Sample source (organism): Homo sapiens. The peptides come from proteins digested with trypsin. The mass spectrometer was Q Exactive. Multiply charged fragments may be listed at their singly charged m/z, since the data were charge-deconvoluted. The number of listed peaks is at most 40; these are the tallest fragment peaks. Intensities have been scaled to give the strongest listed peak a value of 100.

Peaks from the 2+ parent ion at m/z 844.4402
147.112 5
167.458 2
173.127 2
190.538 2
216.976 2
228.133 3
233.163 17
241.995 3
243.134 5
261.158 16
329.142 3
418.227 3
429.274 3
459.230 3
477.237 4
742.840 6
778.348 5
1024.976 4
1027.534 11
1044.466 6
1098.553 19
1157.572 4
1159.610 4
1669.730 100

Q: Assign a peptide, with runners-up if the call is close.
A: FLESIAMHDIIAAEK - 0.99

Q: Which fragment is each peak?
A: 1098.553 y10 | 233.163 a2 | 261.158 b2 | 1027.534 y9 | 1044.466 b9 | 147.112 y1 | 477.237 b4 | 1157.572 b10 | 418.227 y4 | 459.230 b4-H2O

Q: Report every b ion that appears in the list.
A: b2, b4, b9 and b10.

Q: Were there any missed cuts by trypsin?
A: No missed cleavages.

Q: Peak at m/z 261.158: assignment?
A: It is b2 at m/z 261.158: the first 2 residues (FL), charge 1+.